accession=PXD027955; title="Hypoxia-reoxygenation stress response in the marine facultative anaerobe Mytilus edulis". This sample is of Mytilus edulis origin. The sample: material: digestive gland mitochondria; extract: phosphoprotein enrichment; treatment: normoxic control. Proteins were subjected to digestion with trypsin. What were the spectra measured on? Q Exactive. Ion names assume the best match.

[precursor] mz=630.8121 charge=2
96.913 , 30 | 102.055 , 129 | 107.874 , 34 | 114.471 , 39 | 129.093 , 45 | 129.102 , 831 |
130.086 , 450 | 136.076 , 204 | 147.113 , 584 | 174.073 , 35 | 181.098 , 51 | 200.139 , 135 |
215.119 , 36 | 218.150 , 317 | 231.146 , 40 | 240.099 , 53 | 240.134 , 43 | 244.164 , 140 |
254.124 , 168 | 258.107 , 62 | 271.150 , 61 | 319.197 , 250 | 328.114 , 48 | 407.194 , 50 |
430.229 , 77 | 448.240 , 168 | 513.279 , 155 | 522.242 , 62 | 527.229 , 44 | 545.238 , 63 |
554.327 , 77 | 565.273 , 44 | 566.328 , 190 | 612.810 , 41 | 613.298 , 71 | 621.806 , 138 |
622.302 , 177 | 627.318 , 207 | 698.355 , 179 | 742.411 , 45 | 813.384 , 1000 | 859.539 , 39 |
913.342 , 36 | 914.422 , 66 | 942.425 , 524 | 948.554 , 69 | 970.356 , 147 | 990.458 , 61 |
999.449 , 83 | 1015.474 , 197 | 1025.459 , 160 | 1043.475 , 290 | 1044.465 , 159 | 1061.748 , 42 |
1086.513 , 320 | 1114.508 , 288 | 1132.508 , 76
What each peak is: 102.055 imm E, 129.102 y1-H2O, 130.086 y1-NH3, 147.113 y1, 200.139 y2-H2O, 218.150 y2, 254.124 b2-NH3, 271.150 b2, 319.197 y3, 407.194 b7++, 430.229 y4-H2O, 448.240 y4, 513.279 b4, 522.242 b9++, 565.273 y10-NH3++, 621.806 prec-H2O++, 622.302 prec-NH3++, 627.318 b5, 698.355 b6, 813.384 b7, 942.425 b8, 1015.474 a9, 1025.459 b9-H2O, 1043.475 b9, 1086.513 a10, 1114.508 b10
Candidates, best first:
1. NRLENADETAK (prob. 99%)
Mods: none | Calculated mass: 1259.6106 Da | Intensity explained: 76% | Backbone bonds with an ion: 8 of 10 | Source protein: Uncharacterized protein (MEDL_9578, A0A8S3QH57) | Species: Mytilus edulis | Residues whose order the peaks leave open: N1-R2, L3-E4